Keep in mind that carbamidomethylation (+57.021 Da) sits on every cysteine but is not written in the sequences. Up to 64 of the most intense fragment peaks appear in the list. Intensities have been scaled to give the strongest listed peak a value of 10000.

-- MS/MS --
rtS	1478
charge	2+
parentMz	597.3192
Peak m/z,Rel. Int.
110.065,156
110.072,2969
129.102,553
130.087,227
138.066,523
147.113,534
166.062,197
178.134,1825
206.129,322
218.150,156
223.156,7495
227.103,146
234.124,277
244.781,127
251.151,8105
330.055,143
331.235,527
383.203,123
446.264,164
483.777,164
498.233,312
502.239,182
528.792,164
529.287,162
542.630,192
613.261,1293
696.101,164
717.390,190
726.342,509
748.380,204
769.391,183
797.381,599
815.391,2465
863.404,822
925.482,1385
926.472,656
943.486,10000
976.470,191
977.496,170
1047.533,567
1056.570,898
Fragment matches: 943.486 [y8], 251.151 [b2], 223.156 [a2], 110.072 [immonium H], 925.482 [y8-H2O], 613.261 [internal PERDD], 1056.570 [y9], 863.404 [b7], 926.472 [y8-NH3], 1047.533 [b9], 129.102 [y1-H2O], 147.113 [y1], 331.235 [y3], 726.342 [internal PERDDL], 498.233 [internal PERD], 130.087 [y1-NH3], 748.380 [b6], 717.390 [y6], 446.264 [y4], 528.792 [y9++], 218.150 [y2], 227.103 [internal PE], 383.203 [internal PER]
Proposed sequence: HLPERDDLAK
Certainty: secure
PTMs: none
Elemental formula: C51H84N16O17
Monoisotopic mass: 1192.6200 Da
Matched intensity: 83%
Backbone bonds with an ion: 7 of 9
Protein match: Lebercilin (LCA5, Q86VQ0)
Position in protein: 214-223

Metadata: The sample was taken from Homo sapiens. Cleaved with trypsin. Fragmentation method: HCD.